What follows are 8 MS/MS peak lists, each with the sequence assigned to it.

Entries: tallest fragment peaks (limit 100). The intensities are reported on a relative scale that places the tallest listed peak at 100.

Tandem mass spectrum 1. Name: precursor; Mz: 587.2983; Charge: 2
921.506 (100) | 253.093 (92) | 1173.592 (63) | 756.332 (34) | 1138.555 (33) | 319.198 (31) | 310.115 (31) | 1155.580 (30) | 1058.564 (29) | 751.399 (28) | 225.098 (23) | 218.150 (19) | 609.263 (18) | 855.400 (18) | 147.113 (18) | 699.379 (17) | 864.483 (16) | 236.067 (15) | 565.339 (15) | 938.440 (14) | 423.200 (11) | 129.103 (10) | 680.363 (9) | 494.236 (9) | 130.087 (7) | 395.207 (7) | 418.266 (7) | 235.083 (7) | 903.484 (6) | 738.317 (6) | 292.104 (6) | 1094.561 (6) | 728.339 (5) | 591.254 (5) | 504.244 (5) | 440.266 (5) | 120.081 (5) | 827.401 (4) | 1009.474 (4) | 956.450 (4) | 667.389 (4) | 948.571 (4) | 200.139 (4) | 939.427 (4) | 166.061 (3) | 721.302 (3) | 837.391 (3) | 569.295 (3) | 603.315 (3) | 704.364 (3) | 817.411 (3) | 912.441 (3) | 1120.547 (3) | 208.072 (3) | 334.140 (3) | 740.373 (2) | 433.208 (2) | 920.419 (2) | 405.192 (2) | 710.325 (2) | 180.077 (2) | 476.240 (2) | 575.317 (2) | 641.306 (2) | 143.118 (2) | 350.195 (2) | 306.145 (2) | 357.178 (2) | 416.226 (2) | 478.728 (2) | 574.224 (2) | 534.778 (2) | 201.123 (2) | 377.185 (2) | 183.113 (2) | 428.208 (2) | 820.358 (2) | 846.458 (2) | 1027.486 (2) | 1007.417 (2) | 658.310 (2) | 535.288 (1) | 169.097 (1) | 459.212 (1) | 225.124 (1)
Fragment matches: 147.113 y1 +K | 218.150 y2 +A | 319.198 y3 +T | 418.266 y4 +V | 565.339 y5 +F | 680.363 y6 +D | 751.399 y7 +A | 864.483 y8 +L | 921.506 y9 +G | 1058.564 y10 +H | 253.093 b2 +DH | 310.115 b3 +G | 423.200 b4 +L | 494.236 b5 +A | 609.263 b6 +D | 756.332 b7 +F | 855.400 b8 +V | 428.208 b8^2 | 956.450 b9 +T | 478.728 b9^2 | 1027.486 b10 +A | 129.103 y1-H2O | 130.087 y1-NH3 | 200.139 y2-H2O | 201.123 y2-NH3 | 235.083 b2-H2O | 292.104 b3-H2O | 405.192 b4-H2O | 591.254 b6-H2O | 738.317 b7-H2O | 837.391 b8-H2O | 938.440 b9-H2O | 1009.474 b10-H2O | 225.098 a2 | 395.207 a4 | 728.339 a7 | 827.401 a8 | 1173.592 parent | 334.140 internal-ADF | 357.178 internal-GLAD | 433.208 internal-ADFV | 120.081 imm(F)
Plausible peptides:
* DHGLADFVTAK, probability 99%

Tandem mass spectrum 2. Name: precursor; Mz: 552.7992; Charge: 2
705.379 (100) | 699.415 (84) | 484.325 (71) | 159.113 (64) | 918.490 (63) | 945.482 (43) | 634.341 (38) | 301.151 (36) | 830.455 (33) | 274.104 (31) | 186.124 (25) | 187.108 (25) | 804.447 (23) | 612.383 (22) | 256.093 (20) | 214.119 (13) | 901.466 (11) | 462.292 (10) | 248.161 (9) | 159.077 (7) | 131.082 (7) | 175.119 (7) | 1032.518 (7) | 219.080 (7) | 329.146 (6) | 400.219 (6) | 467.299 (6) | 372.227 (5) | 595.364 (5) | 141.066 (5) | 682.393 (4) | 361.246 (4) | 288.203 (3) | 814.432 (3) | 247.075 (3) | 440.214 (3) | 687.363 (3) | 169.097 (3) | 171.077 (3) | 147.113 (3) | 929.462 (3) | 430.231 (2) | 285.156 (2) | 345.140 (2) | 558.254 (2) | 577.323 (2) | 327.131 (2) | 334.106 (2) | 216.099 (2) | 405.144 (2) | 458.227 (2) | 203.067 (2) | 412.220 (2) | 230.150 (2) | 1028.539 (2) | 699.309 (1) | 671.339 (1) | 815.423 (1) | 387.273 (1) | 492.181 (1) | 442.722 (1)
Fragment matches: 147.113 y1 +K | 248.161 y2 +T | 361.246 y3 +I | 462.292 y4 +T | 577.323 y5 +D | 634.341 y6 +G | 705.379 y7 +A | 804.447 y8 +V | 918.490 y9 +N | 187.108 b2 +SV | 301.151 b3 +N | 400.219 b4 +V | 230.150 y2-H2O | 687.363 y7-H2O | 901.466 y9-NH3 | 169.097 b2-H2O | 159.113 a2 | 372.227 a4 | 186.124 internal-VN-CO | 214.119 internal-VN | 256.093 internal-GDT-H2O | 274.104 internal-GDT | 285.156 internal-NVA | 345.140 internal-AGDT
Plausible peptides:
* SVNVAGDTITK, probability 99%

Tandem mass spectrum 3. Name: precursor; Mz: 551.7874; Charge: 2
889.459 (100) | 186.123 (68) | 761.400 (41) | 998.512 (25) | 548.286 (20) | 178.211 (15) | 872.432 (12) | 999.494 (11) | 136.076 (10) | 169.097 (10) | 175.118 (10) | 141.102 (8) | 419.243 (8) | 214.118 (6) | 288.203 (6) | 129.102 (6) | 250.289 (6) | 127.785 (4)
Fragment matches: 175.118 y1 +R | 288.203 y2 +I | 419.243 y3 +M | 548.286 y4 +E | 761.400 y6 +NV | 889.459 y7 +Q | 214.118 b2 +NV | 872.432 y7-NH3 | 186.123 a2
Plausible peptides:
* NVQNVEMIR, probability 99%

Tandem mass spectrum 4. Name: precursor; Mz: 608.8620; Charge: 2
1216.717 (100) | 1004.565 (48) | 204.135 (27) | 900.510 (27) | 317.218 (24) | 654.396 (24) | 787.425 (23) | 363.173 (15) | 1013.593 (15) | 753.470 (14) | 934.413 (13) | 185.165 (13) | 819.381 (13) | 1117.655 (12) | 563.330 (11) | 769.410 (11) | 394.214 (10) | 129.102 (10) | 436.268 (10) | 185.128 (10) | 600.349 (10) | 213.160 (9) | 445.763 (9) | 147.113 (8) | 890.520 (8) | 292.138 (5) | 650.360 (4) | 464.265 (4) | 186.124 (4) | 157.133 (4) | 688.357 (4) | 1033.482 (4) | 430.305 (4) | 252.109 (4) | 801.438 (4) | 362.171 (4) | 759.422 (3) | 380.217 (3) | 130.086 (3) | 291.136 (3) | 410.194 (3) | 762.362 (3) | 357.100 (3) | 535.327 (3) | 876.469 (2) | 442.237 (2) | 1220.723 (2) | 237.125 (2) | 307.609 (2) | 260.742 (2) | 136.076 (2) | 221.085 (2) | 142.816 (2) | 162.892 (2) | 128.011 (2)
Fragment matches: 147.113 y1 +K | 204.135 y2 +G | 317.218 y3 +L | 430.305 y4 +I | 654.396 y6 +SH | 753.470 y7 +V | 890.520 y8 +H | 445.763 y8^2 | 1004.565 y9 +N | 1117.655 y10 +L | 213.160 b2 +VL | 464.265 b4 +NH | 563.330 b5 +V | 650.360 b6 +S | 787.425 b7 +H | 394.214 b7^2 | 900.510 b8 +I | 1013.593 b9 +L | 129.102 y1-H2O | 130.086 y1-NH3 | 186.124 y2-H2O | 769.410 b7-H2O | 442.237 b8-NH3^2 | 185.165 a2 | 436.268 a4 | 759.422 a7 | 600.349 parent-NH3^2 | 1216.717 parent | 252.109 internal-NH
Plausible peptides:
* VLNHVSHILGK, probability 99%

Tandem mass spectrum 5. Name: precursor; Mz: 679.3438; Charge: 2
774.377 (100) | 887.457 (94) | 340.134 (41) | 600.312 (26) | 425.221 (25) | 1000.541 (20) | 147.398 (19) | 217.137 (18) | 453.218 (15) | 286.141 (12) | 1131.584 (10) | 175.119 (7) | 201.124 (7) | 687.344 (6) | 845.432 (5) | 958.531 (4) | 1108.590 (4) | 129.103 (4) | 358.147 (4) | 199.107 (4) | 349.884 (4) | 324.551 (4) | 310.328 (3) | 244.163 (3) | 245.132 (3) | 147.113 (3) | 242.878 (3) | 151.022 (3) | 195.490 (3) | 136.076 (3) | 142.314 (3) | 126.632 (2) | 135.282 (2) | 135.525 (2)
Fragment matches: 175.119 y1 +R | 600.312 y6 | 687.344 y7 +S | 774.377 y8 +S | 887.457 y9 +I | 1000.541 y10 +I | 1131.584 y11 +M | 358.147 b3 +EPM | 340.134 b3-H2O | 453.218 b4-H2O | 199.107 a2 | 201.124 internal-IS | 217.137 internal-MI-CO | 245.132 internal-MI
Plausible peptides:
* EPMIISSPEAGAR, probability 99%

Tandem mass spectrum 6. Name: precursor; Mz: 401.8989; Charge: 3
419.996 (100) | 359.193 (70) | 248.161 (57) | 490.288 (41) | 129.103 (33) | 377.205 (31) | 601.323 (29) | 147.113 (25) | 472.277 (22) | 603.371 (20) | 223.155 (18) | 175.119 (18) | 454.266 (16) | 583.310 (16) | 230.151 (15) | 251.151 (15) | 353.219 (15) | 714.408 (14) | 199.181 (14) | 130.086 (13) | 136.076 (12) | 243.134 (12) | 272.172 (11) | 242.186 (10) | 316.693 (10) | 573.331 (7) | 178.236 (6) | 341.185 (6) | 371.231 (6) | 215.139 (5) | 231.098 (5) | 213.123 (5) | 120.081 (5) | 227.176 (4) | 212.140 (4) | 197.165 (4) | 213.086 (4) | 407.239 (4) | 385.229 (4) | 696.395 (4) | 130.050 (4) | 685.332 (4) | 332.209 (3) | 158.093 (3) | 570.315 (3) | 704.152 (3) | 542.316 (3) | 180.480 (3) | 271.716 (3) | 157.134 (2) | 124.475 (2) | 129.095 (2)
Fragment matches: 147.113 y1 +K | 248.161 y2 +T | 377.205 y3 +E | 490.288 y4 +I | 603.371 y5 +L | 242.186 b2 +KL | 371.231 b3 +E | 472.277 b4 +T | 601.323 b5 +E | 714.408 b6 +L | 129.103 y1-H2O | 130.086 y1-NH3 | 230.151 y2-H2O | 359.193 y3-H2O | 353.219 b3-H2O | 454.266 b4-H2O | 583.310 b5-H2O | 696.395 b6-H2O | 199.181 internal-LI-CO | 213.086 internal-ET-H2O | 215.139 internal-LE-CO | 227.176 internal-LI | 231.098 internal-ET | 243.134 internal-LE
Plausible peptides:
* KLETELIETK, probability 99%

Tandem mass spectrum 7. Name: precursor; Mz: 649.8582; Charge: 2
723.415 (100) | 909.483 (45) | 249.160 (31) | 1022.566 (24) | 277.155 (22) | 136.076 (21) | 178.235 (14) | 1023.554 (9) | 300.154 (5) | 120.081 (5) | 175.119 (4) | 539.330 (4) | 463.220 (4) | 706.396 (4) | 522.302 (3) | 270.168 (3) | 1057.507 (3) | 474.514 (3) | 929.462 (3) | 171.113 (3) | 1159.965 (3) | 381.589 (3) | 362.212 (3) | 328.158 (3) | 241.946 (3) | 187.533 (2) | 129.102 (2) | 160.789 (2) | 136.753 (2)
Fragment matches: 175.119 y1 +R | 539.330 y5 | 723.415 y7 +PS | 362.212 y7^2 | 909.483 y9 +GE | 1022.566 y10 +L | 277.155 b2 +YL | 522.302 y5-NH3 | 706.396 y7-NH3 | 249.160 a2 | 171.113 internal-LG | 300.154 internal-LGE | 136.076 imm(Y)
Plausible peptides:
* YLLGEPSPPAVR, probability 90%

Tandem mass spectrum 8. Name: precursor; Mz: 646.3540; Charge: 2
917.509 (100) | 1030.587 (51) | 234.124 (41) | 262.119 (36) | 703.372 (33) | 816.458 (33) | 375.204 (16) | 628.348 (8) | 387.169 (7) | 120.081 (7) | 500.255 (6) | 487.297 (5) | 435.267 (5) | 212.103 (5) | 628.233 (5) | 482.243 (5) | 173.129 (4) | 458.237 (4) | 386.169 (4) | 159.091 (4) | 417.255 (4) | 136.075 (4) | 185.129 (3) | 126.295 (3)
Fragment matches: 487.297 y4 | 703.372 y6 +SE | 816.458 y7 +I | 917.509 y8 +T | 1030.587 y9 +I | 262.119 b2 +NF | 375.204 b3 +I | 458.237 b4-H2O | 234.124 a2 | 185.129 internal-AL | 120.081 imm(F)
Plausible peptides:
* NFITISEALQR, probability 99%

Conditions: Species in the dataset: Spodoptera frugiperda and Trichoplusia ni. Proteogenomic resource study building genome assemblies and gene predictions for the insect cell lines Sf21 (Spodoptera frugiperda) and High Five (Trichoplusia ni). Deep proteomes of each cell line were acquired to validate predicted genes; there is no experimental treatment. Enzyme used for proteolysis: trypsin. Fragment peaks have been charge-reduced to 1+ wherever their charge could be determined.